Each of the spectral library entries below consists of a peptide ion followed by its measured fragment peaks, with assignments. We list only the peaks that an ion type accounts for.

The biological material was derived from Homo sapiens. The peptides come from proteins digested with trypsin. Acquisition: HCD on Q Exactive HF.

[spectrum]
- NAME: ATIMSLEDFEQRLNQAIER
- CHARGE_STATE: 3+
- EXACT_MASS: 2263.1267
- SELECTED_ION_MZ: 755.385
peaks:
173.092:9 b2
175.120:24 y1
187.145:7 internal TI-CO
215.140:5 internal TI
268.166:34 b3-H2O
286.177:8 b3
504.248:4 b5
564.322:9 y9++
702.374:26 y11++
759.890:19 y12++
815.407:4 y13-H2O++
815.900:4 b14-H2O++
824.412:32 y13++
843.469:4 y7
880.952:29 y14++
924.471:100 y15++
989.991:83 y16++
1046.532:25 y17++
Match confidence: very high, 99%

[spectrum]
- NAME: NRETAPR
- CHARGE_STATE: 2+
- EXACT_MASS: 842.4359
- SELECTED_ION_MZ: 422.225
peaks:
70.066:43 imm(P)
84.045:3 imm(E-H2O)
87.056:12 a1
112.088:18 imm(R-NH3)
158.093:10 y1-NH3
175.120:39 y1
254.126:20 b2-NH3
255.146:48 y2-NH3
271.151:11 b2
272.173:17 y2
343.210:11 y3
356.691:5 y6-NH3++
365.204:6 y6++
413.221:20 p-H2O++
413.713:100 p-NH3++
444.259:26 y4
501.244:6 b4
544.287:11 a5
572.281:36 b5
573.297:33 y5
669.336:5 b6
Match confidence: very high, 99%

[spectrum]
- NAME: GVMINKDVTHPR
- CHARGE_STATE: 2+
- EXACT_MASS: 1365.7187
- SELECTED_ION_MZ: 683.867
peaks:
104.054:53 imm(M)
129.103:36 a2
157.098:15 b2
175.120:12 y1
217.138:17 internal MI-CO
228.135:4 internal IN
243.146:12 internal NK
245.133:6 internal MI
255.145:5 y2-NH3
272.172:48 y2
288.138:68 b3
358.173:2 internal NKD
359.177:6 internal MIN
373.228:6 a4
401.223:8 b4
409.232:17 y3
426.739:7 y7++
475.247:5 y8-NH3++
483.760:26 y8++
487.271:3 internal MINK
510.280:22 y4
531.790:5 y9-NH3++
540.303:20 y9++
597.312:8 y10-NH3++
605.823:42 y10++
609.349:39 y5
655.357:5 y11++
674.860:7 p-H2O++
675.357:29 p-NH3++
707.352:4 y6-NH3
724.376:69 y6
758.389:9 b7
835.452:2 y7-NH3
852.470:43 y7
857.456:2 b8
949.491:15 y8-NH3
966.514:100 y8
1062.571:4 y9-NH3
1067.574:2 a10
1079.599:36 y9
1095.562:10 b10
1193.604:3 y10-NH3
1210.637:14 y10
Match confidence: very high, 99%

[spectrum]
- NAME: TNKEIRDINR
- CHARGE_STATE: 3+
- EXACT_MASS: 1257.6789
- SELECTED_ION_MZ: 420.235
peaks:
112.087:5 imm(R-NH3)
175.120:16 y1
188.103:4 a2
199.070:5 b2-NH3
216.100:8 b2
386.552:14 y9+++
393.734:57 y6++
402.248:12 y3
414.230:28 p-H2O+++
414.561:39 p-NH3+++
449.247:6 y7-H2O++
449.742:5 y7-NH3++
458.256:41 y7++
473.236:4 b4
513.789:11 y8-NH3++
517.270:6 y4
522.304:100 y8++
570.811:29 y9-NH3++
579.326:50 y9++
656.344:4 y5-NH3
Match confidence: very high, 99%